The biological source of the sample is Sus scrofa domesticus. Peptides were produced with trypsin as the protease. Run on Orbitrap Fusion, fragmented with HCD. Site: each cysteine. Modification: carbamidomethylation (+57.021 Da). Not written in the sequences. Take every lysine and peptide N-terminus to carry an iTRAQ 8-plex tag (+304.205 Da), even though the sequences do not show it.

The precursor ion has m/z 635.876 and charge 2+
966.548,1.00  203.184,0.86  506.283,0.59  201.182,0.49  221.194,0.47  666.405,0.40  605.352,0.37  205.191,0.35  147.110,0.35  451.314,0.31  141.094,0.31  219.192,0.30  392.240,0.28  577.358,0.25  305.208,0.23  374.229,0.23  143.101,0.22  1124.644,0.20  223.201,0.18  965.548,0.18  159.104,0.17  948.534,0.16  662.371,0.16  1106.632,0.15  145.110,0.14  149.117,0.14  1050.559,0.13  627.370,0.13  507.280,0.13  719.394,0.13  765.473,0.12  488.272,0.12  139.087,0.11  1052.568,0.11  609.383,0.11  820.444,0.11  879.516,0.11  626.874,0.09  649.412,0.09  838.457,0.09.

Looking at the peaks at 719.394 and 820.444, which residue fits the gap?
Gap: 101.050 | Match: threonine (T) | Residue mass: 101.048

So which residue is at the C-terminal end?
K (lysine).

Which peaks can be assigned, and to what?
y1 +K at 451.314 | y3 +GT at 609.383 | y4 +G at 666.405 | y5 +V at 765.473 | y6 +N at 879.516 | b1 +S at 392.240 | b2 +N at 506.283 | b3 +V at 605.352 | b4 +G at 662.371 | b5 +G at 719.394 | b6 +T at 820.444 | y5-H2O^2+ at 374.229 | b2-H2O at 488.272 | a3 at 577.358 | prec-H2O^2+ at 626.874 | prec-NH3^2+ at 627.370 | tag ion at 305.208

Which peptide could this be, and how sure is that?
1) SNVGGTK - 99%

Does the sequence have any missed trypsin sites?
It has none.

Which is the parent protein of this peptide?
Titin (A0A480SN35), residues 19559 to 19565 (other genes whose proteins hold it: 19).